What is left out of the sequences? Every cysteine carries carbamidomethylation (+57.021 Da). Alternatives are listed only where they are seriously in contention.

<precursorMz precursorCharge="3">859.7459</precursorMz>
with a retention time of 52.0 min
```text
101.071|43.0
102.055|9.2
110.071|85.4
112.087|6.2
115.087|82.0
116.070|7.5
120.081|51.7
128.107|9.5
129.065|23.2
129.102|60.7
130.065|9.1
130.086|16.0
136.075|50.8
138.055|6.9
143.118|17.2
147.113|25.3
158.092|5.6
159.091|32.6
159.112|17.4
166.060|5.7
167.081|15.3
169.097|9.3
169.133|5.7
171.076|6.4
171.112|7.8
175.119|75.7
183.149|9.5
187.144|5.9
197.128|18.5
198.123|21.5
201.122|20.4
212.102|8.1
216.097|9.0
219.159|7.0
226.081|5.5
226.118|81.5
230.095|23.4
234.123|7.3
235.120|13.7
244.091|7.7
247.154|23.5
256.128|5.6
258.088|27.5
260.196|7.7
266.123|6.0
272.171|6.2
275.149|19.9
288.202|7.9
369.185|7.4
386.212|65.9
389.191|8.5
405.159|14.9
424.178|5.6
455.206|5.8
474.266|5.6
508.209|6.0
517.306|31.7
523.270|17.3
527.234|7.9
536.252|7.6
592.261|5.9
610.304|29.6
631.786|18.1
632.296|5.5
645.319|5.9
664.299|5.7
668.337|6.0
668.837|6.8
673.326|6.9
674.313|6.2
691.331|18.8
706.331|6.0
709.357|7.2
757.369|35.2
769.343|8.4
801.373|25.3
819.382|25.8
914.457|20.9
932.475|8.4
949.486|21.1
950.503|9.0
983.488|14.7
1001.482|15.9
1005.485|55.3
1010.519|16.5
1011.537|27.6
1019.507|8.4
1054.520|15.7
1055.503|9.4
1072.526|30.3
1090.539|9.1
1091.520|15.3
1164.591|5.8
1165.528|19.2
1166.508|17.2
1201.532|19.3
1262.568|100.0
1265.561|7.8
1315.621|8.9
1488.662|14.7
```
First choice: (ac)-LHNFHQLSAPQPCFTFSHPNR (confidence 80%)
Measured neutral mass: 2576.216 Da
Ions assigned: 175.119: y(1); 386.212: y(3); 523.270: y(4); 610.304: y(5); 757.369: y(6); 1005.485: y(8); 1165.528: y(9); 1262.568: y(10); 631.786: y(10) 2+; 691.331: b(5); 819.382: b(6); 932.475: b(7); 1019.507: b(8); 1090.539: b(9); 158.092: y(1)-NH3; 369.185: y(3)-NH3; 275.149: b(2)-H2O; 389.191: b(3)-H2O; 536.252: b(4)-H2O; 673.326: b(5)-H2O; 674.313: b(5)-NH3; 801.373: b(6)-H2O; 914.457: b(7)-H2O; 1001.482: b(8)-H2O; 1072.526: b(9)-H2O; 128.107: a(1); 169.097: int. AP; 198.123: int. PQ-CO; 201.122: int. LS; 212.102: int. PN; 226.118: int. PQ; 230.095: int. PC-CO; 256.128: int. SAP; 258.088: int. PC; 266.123: int. HQ; 405.159: int. PCF; 527.234: int. NFHQ; 101.071: immonium Q; 110.071: immonium H; 112.087: immonium R-NH3; 120.081: immonium F

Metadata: Sample species: Homo sapiens. Digestion was done with trypsin. The instrument was Q Exactive, and the fragmentation method was HCD.